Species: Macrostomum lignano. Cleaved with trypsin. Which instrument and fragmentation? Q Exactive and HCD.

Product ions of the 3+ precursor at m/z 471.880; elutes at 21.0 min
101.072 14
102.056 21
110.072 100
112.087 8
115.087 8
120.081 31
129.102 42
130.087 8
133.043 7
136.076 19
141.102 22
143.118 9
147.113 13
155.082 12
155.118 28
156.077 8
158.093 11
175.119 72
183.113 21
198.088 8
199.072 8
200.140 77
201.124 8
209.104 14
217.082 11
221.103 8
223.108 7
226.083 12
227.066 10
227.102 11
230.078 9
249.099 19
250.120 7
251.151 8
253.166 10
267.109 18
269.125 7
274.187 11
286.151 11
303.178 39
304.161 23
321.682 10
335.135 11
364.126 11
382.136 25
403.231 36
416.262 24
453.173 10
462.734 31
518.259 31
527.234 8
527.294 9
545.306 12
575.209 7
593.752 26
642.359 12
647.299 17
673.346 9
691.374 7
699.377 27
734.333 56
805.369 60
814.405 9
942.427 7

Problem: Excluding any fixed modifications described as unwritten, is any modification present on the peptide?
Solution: No modifications to list.

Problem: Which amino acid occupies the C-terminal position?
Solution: The residue is arginine (R).

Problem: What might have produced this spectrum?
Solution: NIDEHASEDVER
Confidence: high

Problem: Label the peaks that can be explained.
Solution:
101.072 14 ?
102.056 21 immonium E
110.072 100 immonium H
112.087 8 immonium R-NH3
115.087 8 ?
120.081 31 ?
129.102 42 ?
130.087 8 ?
133.043 7 ?
136.076 19 ?
141.102 22 ?
143.118 9 ?
147.113 13 ?
155.082 12 ?
155.118 28 ?
156.077 8 ?
158.093 11 y1-NH3
175.119 72 y1
183.113 21 ?
198.088 8 ?
199.072 8 SE-H2O internal
200.140 77 a2
201.124 8 ?
209.104 14 HA internal
217.082 11 SE internal
221.103 8 ?
223.108 7 ?
226.083 12 ?
227.066 10 ?
227.102 11 ?
230.078 9 ?
249.099 19 EH-H2O internal
250.120 7 ?
251.151 8 ?
253.166 10 ?
267.109 18 EH internal
269.125 7 ?
274.187 11 ?
286.151 11 y2-H2O
303.178 39 ?
304.161 23 y2
321.682 10 ?
335.135 11 ?
364.126 11 DEH-H2O internal
382.136 25 DEH internal
403.231 36 y3
416.262 24 ?
453.173 10 DEHA internal
462.734 31 ?
518.259 31 y4
527.234 8 y9-H2O²⁺
527.294 9 ?
545.306 12 ?
575.209 7 ?
593.752 26 y10²⁺
642.359 12 ?
647.299 17 y5
673.346 9 ?
691.374 7 ?
699.377 27 ?
734.333 56 y6
805.369 60 y7
814.405 9 ?
942.427 7 y8